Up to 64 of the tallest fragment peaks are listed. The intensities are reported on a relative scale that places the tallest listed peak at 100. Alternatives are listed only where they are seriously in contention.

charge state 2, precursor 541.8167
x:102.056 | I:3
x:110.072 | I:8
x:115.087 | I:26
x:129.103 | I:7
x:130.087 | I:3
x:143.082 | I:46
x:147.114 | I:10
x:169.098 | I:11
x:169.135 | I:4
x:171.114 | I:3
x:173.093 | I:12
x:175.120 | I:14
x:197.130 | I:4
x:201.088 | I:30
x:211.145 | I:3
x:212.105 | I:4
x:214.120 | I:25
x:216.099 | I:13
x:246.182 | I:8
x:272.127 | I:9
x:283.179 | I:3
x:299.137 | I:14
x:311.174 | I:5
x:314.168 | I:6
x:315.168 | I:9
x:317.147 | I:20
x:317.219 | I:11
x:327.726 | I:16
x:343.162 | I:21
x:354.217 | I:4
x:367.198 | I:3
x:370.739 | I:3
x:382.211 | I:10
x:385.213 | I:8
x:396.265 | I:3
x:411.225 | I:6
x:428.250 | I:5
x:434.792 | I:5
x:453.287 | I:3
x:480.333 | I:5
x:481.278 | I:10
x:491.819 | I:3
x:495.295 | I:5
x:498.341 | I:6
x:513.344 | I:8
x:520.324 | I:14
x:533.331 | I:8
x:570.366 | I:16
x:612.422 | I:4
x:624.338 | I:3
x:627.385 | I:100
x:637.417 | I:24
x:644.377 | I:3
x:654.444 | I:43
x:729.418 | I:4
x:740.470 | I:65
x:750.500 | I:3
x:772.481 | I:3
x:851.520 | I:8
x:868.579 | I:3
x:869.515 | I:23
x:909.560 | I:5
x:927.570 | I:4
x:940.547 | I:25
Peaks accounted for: 147.114: y1, 246.182: y2, 317.219: y3, 513.344: y5, 570.366: y6, 627.385: y7, 740.470: y8, 370.739: y8^2, 869.515: y9, 940.547: y10, 143.082: b2, 214.120: b3, 343.162: b4, 129.103: y1-H2O, 130.087: y1-NH3, 115.087: a2, 315.168: a4, 169.135: int. PV-CO, 171.114: int. LG, 173.093: int. AE-CO, 197.130: int. PV, 201.088: int. AE, 212.105: int. GGP, 272.127: int. AAE, 311.174: int. GGPV, 102.056: Imm-E
ID: AAAELGGPVAVK (confidence 99%)
Formula: C48H83N13O15; Precursor error: +5.2 ppm; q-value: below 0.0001; Protein: Succinate-CoA ligase (ADP-forming) (DEACI_2821, A0A8S0X6C8); Residues: 35-46; Order not shown by the fragments: P8-V9
Probable second peptide in the scan: TNTIPLIRR/2 at m/z 542.34, with 175.120: y1, 216.099: b2, 317.147: b3, 654.444: y5, 868.579: y7, 909.560: b8

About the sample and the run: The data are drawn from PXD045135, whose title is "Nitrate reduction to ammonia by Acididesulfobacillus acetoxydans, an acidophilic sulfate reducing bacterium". Source species: Acididesulfobacillus acetoxydans. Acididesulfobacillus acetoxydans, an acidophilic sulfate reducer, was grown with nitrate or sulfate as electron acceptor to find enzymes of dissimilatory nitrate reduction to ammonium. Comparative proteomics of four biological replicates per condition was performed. Conditions of this sample: strain: DSM 29876; material: cells; medium: anoxic basal medium with glycerol and yeast extract; time: mid-exponential phase; treatment: sulfate as electron acceptor (20 mM sulfate). Protease for the digest: trypsin. MS2 spectra: HCD, acquired on Orbitrap Exploris 480.